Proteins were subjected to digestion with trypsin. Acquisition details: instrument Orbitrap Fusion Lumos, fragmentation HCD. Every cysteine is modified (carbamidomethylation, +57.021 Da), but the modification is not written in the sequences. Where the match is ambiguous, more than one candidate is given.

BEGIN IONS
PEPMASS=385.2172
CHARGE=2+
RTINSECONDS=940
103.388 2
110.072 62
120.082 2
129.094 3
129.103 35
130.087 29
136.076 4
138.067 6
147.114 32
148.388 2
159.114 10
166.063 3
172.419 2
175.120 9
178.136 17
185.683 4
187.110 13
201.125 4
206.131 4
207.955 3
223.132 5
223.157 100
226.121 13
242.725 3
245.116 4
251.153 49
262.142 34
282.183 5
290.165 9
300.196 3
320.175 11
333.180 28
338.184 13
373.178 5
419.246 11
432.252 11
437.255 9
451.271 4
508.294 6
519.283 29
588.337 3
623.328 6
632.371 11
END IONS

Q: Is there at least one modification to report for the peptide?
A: Negative.

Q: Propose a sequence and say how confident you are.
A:
* HISVADK [secure, 99%]

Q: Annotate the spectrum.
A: 110.072 = immonium H, 129.103 = y1-H2O, 130.087 = y1-NH3, 147.114 = y1, 159.114 = int(SV-CO), 187.110 = int(SV), 201.125 = int(IS), 223.157 = a2, 245.116 = y2-NH3, 251.153 = b2, 262.142 = y2, 282.183 = int(ISV-H2O), 300.196 = int(ISV), 320.175 = b3-H2O, 333.180 = y3, 338.184 = b3, 373.178 = int(SVAD), 419.246 = b4-H2O, 432.252 = y4, 437.255 = b4, 508.294 = b5, 519.283 = y5, 632.371 = y6

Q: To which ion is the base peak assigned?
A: The identity of the m/z 223.157 peak is a2: the first 2 residues (HI), charge 1+, minus CO.

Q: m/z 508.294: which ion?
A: What appears at m/z 508.294 is b5, namely the first 5 residues (HISVA), charge 1+.

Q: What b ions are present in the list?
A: b2, b3, b4 and b5.